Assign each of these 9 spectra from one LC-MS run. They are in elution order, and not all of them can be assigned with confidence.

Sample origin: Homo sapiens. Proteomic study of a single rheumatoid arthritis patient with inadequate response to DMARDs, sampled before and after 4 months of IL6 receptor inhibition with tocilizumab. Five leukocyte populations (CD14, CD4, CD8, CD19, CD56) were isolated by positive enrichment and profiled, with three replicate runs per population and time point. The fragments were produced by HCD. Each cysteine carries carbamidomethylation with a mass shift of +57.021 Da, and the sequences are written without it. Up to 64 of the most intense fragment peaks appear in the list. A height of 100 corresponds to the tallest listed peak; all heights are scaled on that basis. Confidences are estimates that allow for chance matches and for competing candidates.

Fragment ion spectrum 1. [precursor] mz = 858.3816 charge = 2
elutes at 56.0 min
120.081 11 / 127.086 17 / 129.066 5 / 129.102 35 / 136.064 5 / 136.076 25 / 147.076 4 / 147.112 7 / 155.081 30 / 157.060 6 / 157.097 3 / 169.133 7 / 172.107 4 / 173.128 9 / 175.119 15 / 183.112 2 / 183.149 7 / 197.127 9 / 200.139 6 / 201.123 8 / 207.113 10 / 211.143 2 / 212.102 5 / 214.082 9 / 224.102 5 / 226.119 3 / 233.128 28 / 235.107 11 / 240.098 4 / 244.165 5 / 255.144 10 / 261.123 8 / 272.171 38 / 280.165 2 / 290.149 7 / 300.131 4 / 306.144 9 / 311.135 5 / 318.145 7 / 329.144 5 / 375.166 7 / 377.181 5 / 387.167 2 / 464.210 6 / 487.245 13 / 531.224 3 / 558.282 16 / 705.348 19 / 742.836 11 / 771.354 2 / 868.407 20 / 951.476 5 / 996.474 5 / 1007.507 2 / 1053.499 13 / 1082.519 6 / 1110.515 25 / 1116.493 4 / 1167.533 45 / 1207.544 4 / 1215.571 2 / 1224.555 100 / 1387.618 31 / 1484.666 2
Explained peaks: F immonium at 120.08; int. GP-CO at 127.09; Y immonium at 136.08; a2 at 147.08; int. GP at 155.08; b2-H2O at 157.06; int. AK at 200.14; b3-H2O at 214.08; int. PQ at 226.12; int. PY-CO at 233.13; int. PY at 261.12; b4-H2O at 311.14; int. GPY at 318.15; b4 at 329.14; int. GPYG at 375.17; y4 at 487.25; b6-H2O at 531.22; y5 at 558.28; y6 at 705.35; y14 2+ at 742.84; y15 2+ at 771.35; y7 at 868.41; y8 at 996.47; y9 at 1053.50; y10 at 1110.52; y11 at 1167.53; y12-NH3 at 1207.54; y12 at 1224.56; y13 at 1387.62; y14 at 1484.67
Proposed sequence: SSGPYGGGGQYFAKPQN(deam)
How sure: 95%

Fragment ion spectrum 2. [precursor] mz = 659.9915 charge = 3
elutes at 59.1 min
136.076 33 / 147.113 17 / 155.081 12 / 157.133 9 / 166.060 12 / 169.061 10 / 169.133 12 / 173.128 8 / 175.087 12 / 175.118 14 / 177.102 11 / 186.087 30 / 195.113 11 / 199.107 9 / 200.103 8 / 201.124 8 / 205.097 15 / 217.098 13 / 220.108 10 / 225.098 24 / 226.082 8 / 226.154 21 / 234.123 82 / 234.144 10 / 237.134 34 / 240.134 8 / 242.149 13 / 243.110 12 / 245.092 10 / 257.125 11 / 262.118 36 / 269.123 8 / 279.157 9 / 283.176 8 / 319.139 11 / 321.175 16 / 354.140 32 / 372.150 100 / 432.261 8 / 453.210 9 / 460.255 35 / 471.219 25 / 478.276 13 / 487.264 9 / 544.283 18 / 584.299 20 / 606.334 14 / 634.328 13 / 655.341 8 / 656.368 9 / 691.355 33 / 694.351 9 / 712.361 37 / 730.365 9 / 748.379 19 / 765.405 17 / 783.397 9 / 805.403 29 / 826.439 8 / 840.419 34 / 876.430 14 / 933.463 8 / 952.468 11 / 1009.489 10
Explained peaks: int. GP at 155.08; int. FG-CO at 177.10; int. GQ at 186.09; int. AGA at 200.10; int. FG at 205.10; int. HS at 225.10; int. PK at 226.15; a2 at 234.12; int. VH at 237.13; int. GAL at 242.15; int. GQG at 243.11; b2-NH3 at 245.09; int. QGA at 257.13; b2 at 262.12; int. GPK at 283.18; b3 at 319.14; y3-H2O at 354.14; y3 at 372.15; y4-H2O at 453.21; y4 at 471.22; int. PKGFG at 487.26; b5 at 544.28; y5 at 584.30; y6 at 655.34; y7-H2O at 694.35; y7 at 712.36; b7-H2O at 730.37; b7 at 748.38; y8 at 783.40; b8 at 805.40; y9 at 840.42; b9 at 952.47; b10 at 1009.49
Proposed sequence: NFGPKGFGFGQGAGALVHSE as its M+1 isotope
How sure: 90%

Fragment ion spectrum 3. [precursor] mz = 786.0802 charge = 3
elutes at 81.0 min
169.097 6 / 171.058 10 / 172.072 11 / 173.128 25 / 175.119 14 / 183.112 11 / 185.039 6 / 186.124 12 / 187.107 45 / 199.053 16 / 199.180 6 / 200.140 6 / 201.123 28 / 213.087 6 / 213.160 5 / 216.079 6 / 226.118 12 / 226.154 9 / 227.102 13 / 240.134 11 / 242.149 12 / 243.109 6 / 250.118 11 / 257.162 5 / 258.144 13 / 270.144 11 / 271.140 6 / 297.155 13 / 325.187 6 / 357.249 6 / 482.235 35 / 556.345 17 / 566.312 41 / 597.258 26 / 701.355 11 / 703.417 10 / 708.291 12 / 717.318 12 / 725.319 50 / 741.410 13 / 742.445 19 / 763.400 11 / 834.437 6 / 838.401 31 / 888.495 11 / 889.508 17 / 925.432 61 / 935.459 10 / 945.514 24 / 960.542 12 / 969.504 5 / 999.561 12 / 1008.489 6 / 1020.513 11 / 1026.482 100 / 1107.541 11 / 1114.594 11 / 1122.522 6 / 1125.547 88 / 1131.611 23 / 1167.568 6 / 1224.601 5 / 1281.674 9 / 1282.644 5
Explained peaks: b2-H2O at 169.10; int. NG at 172.07; int. LS-CO at 173.13; int. LS-H2O at 183.11; int. GK at 186.12; b2 at 187.11; int. LS at 201.12; b3-H2O at 240.13; int. IQ at 242.15; int. ANG at 243.11; int. AGK at 257.16; b3 at 258.14; int. NGV at 271.14; b4-H2O at 297.16; y4 at 482.24; b6 at 556.35; b12 2+ at 566.31; y5 at 597.26; y6-NH3 at 708.29; y6 at 725.32; b8 at 742.45; y7 at 838.40; b9 at 889.51; y8 at 925.43; b10 at 960.54; y9 at 1026.48; y10-H2O at 1107.54; b12-NH3 at 1114.59; y10 at 1125.55; b12 at 1131.61
Proposed sequence: SVAGKLSVFANGVVTSIQDRYGS as its M+1 isotope
How sure: 90%

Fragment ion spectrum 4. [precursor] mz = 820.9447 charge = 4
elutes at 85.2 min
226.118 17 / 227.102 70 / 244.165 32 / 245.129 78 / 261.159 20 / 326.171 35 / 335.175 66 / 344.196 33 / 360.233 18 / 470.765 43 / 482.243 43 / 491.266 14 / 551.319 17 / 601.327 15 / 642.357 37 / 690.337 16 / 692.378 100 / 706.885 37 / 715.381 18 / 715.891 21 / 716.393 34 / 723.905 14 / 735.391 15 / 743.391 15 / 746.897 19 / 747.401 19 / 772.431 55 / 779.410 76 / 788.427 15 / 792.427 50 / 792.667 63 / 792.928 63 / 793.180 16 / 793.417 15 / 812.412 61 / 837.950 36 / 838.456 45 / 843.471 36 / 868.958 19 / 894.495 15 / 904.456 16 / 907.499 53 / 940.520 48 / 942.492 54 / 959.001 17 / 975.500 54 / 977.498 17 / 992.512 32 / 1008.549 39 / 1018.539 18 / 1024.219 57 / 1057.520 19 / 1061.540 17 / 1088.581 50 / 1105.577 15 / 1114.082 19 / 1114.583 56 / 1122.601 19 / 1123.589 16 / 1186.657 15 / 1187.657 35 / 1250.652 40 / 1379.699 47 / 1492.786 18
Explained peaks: int. PEV at 326.17; y3 at 335.18; int. PFV at 344.20; y4 at 482.24; int. PFVF at 491.27; int. PPEVK at 551.32; y6 at 692.38; int. PFVFLM at 735.39; y13 2+ at 746.90; y13 2+ isotope at 747.40; b13 2+ at 772.43; y7 at 779.41; y27 4+ at 792.43; y14 2+ at 812.41; y15 2+ at 868.96; b15 2+ at 894.50; y8 at 907.50; y16 2+ at 942.49; y9 at 1008.55; y10-NH3 at 1105.58; y19 2+ at 1114.08; y19 2+ isotope at 1114.58; y10 at 1122.60; y11 at 1250.65; y12 at 1379.70; y13 at 1492.79
Proposed sequence: IPPEVKFNKPFVFLMIEQNTKSPLFMGK as its M+1 isotope
How sure: 90%

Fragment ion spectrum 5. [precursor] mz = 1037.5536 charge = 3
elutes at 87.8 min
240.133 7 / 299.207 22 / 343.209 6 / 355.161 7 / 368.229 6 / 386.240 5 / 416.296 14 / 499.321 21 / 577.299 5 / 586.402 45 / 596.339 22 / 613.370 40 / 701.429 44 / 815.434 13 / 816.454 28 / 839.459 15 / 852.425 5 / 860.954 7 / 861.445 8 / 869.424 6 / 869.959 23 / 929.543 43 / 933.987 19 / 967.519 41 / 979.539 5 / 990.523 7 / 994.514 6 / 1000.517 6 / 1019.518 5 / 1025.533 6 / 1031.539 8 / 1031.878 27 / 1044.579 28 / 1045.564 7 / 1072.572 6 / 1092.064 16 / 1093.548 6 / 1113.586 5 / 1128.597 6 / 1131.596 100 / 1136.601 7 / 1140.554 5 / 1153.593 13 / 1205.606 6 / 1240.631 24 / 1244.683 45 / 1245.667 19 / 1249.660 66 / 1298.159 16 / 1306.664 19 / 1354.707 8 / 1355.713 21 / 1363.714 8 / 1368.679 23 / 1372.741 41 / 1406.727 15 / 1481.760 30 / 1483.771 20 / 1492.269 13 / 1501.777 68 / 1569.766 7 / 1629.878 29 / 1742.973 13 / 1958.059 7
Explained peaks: b3 at 299.21; int. PEQ at 355.16; b4-H2O at 368.23; b4 at 386.24; y3 at 416.30; b5 at 499.32; b10 2+ at 577.30; y5 at 586.40; b6-NH3 at 596.34; b6 at 613.37; y6 at 701.43; y14 2+ at 815.43; y7 at 816.45; b8 at 839.46; b15-H2O 2+ at 860.95; b15-NH3 2+ at 861.45; b15 2+ at 869.96; y8 at 929.54; b16 2+ at 933.99; b9 at 967.52; y17 2+ at 979.54; b17 2+ at 990.52; b18-NH3 2+ at 1025.53; prec-H2O 3+ at 1031.54; prec-NH3 3+ at 1031.88; y9 at 1044.58; y18 2+ at 1072.57; y10-H2O at 1113.59; y10 at 1131.60; y19 2+ at 1136.60; b10 at 1153.59; b21 2+ at 1205.61; b11 at 1240.63; y11 at 1244.68; y21 2+ at 1249.66; y22-NH3 2+ at 1298.16; y22 2+ at 1306.66; y12-NH3 at 1355.71; b12 at 1368.68; y12 at 1372.74; y24 2+ at 1406.73; b13 at 1481.76; y13-H2O at 1483.77; y13 at 1501.78; y14 at 1629.88; y15 at 1742.97; y17 at 1958.06
Proposed sequence: KGISLNPEQWSQLKEQISDIDDAVRKL
How sure: 99%

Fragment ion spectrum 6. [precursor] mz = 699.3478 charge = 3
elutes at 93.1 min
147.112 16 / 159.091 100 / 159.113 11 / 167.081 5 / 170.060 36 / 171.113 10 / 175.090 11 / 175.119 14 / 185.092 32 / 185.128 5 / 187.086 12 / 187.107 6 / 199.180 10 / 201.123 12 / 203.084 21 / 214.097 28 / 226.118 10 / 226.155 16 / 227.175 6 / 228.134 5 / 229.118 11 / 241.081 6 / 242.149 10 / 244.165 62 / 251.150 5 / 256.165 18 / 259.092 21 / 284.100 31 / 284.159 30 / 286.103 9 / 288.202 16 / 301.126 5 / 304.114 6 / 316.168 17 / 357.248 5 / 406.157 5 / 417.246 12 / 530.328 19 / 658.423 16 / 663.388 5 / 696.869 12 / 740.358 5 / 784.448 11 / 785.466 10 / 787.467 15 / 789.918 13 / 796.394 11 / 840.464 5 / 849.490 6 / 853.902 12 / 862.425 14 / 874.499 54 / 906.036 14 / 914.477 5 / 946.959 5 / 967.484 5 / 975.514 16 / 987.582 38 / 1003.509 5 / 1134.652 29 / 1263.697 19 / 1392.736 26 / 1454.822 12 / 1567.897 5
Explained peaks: W immonium at 159.09; b2-NH3 at 284.10; int. TDS-H2O at 286.10; y2 at 288.20; b2 at 301.13; int. TDS at 304.11; int. EEF at 406.16; y3 at 417.25; y4 at 530.33; y5 at 658.42; y11 2+ at 696.87; y6 at 787.47; y13 2+ at 789.92; y7 at 874.50; y8 at 987.58; y9 at 1134.65; y10 at 1263.70; y11 at 1392.74
Proposed sequence: WNTDSVEEFLSEKLERI as its M+1 isotope
How sure: 90%

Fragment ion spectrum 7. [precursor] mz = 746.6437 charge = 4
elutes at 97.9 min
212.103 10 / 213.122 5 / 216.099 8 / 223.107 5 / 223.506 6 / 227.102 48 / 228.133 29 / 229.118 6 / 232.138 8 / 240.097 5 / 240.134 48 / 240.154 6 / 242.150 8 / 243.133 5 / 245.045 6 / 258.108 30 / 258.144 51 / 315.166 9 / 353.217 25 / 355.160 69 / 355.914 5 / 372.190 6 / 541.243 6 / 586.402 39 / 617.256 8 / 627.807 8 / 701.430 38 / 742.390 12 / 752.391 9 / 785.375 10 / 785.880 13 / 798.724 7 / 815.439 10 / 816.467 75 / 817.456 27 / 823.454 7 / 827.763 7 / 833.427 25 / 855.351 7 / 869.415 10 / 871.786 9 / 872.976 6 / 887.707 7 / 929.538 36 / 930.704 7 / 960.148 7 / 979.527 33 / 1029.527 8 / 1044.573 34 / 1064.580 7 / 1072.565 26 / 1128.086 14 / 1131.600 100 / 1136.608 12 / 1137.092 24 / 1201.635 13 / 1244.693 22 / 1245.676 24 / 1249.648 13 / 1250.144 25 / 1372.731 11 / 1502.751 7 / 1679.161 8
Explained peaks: int. NP at 212.10; int. SQ at 216.10; int. PE at 227.10; int. LN at 228.13; int. DI at 229.12; int. EQ-H2O at 240.10; b3-H2O at 240.13; int. QL at 242.15; int. EQ at 258.11; b3 at 258.14; int. SLN at 315.17; b4-H2O at 353.22; int. PEQ at 355.16; int. PEQW at 541.24; y5 at 586.40; y6 at 701.43; y13-H2O 2+ at 742.39; y14 2+ at 815.44; y7 at 816.47; y21 3+ at 833.43; y8 at 929.54; y17 2+ at 979.53; y9 at 1044.57; y18 2+ at 1072.57; y19-NH3 2+ at 1128.09; y10 at 1131.60; y19 2+ at 1136.61; y11 at 1244.69; y21 2+ at 1249.65; y21 2+ isotope at 1250.14; y12 at 1372.73
Proposed sequence: GISLNPEQWSQLKEQISDIDDAVRKL as its M+1 isotope
How sure: 85%

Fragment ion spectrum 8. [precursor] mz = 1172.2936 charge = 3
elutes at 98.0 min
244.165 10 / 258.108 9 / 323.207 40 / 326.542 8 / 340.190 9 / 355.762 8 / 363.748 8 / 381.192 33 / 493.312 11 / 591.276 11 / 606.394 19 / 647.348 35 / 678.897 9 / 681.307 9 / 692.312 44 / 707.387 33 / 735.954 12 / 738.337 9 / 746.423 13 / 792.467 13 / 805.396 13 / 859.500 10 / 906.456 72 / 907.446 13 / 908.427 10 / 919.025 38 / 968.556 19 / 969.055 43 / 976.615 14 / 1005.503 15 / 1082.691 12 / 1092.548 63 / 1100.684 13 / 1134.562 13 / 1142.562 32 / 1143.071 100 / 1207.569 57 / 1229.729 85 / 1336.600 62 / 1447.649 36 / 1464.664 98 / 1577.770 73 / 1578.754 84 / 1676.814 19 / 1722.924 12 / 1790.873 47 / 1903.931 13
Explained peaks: int. QE at 258.11; int. PPW at 381.19; y5 at 591.28; y6 at 692.31; int. PPWINV at 707.39; y7 at 805.40; y8 at 906.46; y9 at 1005.50; y10 at 1092.55; y20 2+ at 1142.56; y11 at 1207.57; y12 at 1336.60; y13-NH3 at 1447.65; y13 at 1464.66; y14 at 1577.77; y15 at 1676.81; y16 at 1790.87; y17 at 1903.93
Proposed sequence: AAAPPK(ac)AVLKLEPPWINVLQEDSVTLTCQGAR
How sure: 40%
Other contenders: (ac)-AAAPPKAVLKLEPPWINVLQEDSVTLTCQGAR (35%); AAAPPKAVLK(ac)LEPPWINVLQEDSVTLTCQGAR (10%)
These differ only in where the modification sits.

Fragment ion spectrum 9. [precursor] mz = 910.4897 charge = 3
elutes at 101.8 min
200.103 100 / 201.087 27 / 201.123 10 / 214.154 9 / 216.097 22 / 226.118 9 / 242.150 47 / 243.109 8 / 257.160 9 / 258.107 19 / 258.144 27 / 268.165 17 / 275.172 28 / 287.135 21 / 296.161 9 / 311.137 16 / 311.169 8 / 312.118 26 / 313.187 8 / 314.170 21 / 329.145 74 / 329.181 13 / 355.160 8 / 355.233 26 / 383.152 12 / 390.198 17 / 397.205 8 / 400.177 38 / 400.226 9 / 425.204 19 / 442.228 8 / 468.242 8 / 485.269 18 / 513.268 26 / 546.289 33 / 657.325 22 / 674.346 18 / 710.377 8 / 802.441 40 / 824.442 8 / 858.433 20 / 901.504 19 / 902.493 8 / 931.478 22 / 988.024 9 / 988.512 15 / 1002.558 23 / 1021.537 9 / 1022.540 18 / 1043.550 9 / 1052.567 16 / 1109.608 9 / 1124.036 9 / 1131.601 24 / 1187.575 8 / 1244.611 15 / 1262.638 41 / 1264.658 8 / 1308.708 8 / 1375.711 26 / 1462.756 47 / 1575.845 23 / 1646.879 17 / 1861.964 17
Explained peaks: y2-H2O at 257.16; y2-NH3 at 258.14; y2 at 275.17; int. EAL-H2O at 296.16; int. QLS-H2O at 311.17; int. EAL at 314.17; int. QLS at 329.18; int. LLQ at 355.23; y3 at 390.20; y5 at 546.29; y6-NH3 at 657.33; y6 at 674.35; y7 at 802.44; y8 at 901.50; y9 at 1002.56; y10 at 1131.60; y11 at 1262.64; y13 at 1462.76; y14 at 1575.85
Proposed sequence: (carb)-QEALLQLSQVLSLMETVKQGVDQK as its M+1 isotope
How sure: 90%